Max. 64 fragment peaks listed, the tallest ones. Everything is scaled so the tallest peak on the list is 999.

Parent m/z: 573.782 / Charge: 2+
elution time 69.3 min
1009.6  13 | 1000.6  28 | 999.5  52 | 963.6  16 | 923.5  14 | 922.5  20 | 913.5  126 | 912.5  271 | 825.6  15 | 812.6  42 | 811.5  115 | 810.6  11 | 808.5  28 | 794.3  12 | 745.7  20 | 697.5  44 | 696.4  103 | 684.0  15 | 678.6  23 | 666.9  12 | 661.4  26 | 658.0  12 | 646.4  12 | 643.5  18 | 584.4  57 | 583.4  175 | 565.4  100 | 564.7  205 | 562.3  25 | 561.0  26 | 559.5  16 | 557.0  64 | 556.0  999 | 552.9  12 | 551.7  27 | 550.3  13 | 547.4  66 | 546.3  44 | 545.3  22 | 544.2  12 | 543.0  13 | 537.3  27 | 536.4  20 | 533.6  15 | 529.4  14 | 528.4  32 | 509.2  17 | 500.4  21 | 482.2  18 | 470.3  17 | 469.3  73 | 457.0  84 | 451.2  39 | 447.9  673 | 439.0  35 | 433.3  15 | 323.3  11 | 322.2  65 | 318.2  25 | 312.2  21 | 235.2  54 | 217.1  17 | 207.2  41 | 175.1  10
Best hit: FSTDLNFFR
Reliability: 99%
Mods: none
Molecular formula: C54H75N13O15
Matched intensity: 56%
Bonds covered: 7 of 8
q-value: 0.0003
Residues the ladder does not order: F8-R9
What each peak is:
mz,ion
207.2,a2
235.2,b2
318.2,b3-H2O
322.2,y2
447.9,y7-H2O(2+)
451.2,b4
457.0,y7(2+)
469.3,y3
470.3,y3 iso1
500.4,y8(2+)
546.3,b5-H2O
564.7,prec-H2O(2+)
583.4,y4
584.4,y4 iso1
661.4,b6-NH3
696.4,y5
697.5,y5 iso1
808.5,b7-NH3
811.5,y6
812.6,y6 iso1
912.5,y7
913.5,y7 iso1
999.5,y8
1000.6,y8 iso1

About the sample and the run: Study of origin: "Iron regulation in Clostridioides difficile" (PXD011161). Species: Clostridioides difficile 050-P50-2011. The study examines how Clostridioides difficile adapts to iron limitation and what role the ferric uptake regulator Fur plays, using transcriptomics, proteomics and metabolomics. Wild type and a fur mutant were grown in minimal medium with low (0.2 µM) or high (15 µM) iron and harvested in exponential phase. Sample details: material: cells (cytoplasmic proteome); genotype: wild type; treatment: low iron; dose: 0.2 µM iron; time: exponential growth phase; medium: Clostridium difficile minimal medium (CDMM). The digest was prepared with trypsin. For these measurements the instrument was LTQ Orbitrap Elite and fragmentation was done by CID. Low-resolution MS/MS; allow 0.5 m/z on fragment masses.